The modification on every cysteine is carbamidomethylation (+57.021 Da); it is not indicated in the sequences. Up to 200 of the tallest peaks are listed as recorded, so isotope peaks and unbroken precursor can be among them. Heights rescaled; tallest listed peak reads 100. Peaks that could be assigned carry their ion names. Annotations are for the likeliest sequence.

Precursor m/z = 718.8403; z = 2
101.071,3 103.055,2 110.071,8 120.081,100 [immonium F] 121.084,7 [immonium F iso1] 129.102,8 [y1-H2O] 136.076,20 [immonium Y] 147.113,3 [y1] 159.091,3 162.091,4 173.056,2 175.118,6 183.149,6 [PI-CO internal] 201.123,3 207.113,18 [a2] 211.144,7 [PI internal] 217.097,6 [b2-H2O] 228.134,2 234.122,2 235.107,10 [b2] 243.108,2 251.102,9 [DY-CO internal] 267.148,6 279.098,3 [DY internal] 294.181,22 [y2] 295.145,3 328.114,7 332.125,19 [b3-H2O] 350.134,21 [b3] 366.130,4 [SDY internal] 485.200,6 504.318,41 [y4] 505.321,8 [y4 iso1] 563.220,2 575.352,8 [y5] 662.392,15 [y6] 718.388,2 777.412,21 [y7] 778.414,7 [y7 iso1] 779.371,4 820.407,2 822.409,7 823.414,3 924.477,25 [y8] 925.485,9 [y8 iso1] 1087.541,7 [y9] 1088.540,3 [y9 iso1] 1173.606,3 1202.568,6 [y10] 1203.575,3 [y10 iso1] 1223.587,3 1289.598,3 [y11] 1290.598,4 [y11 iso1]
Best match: FSDYFDSAPIFK
Match confidence: very strong, 99%
Mods: none; Formula: C70H93N13O20; Precursor error: +0.0 ppm; Matched intensity: 83%; Measured neutral mass: 1435.666 Da; Residues whose order the peaks leave open: P9-I10

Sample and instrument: Proteolysis: trypsin. Note that the instrument was Q Exactive.